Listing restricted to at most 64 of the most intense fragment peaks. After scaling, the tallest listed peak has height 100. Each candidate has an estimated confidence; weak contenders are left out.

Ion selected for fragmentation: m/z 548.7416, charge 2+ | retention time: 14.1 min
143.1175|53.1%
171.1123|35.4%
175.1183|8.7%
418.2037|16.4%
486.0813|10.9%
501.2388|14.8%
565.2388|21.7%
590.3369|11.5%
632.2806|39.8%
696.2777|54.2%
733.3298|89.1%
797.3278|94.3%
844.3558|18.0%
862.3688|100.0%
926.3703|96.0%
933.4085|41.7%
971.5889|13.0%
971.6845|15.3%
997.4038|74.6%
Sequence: VAETMM(ox)NER
ID confidence: 98%
Not ruled out: n/a
Modifications: oxidation on M6; Formula: C42H73N13O17S2; Mass error: -0.2 ppm; Matched intensity: 91%; Protein match: Kinesin-like protein (SS50377_14110, V6LQY3); Organism: Spironucleus salmonicida; Measured neutral mass: 1095.469 Da; Order not fixed by the main ion series: N7-E8
Peak assignments: {"y1 +R": 175.1183, "y3 +NE": 418.2037, "y4 +M(ox)": 565.2388, "y5 +M": 696.2777, "y6 +T": 797.3278, "y7 +E": 926.3703, "y8 +A": 997.4038, "b2 +VA": 171.1123, "y4-CH4SO": 501.2388, "y5-CH4SO": 632.2806, "y6-CH4SO": 733.3298, "y7-CH4SO": 862.3688, "y8-CH4SO": 933.4085, "a2": 143.1175}

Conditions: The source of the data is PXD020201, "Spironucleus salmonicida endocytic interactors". Species: Spironucleus salmonicida. Peptides were generated by digestion with trypsin. Acquired on Orbitrap Fusion Lumos.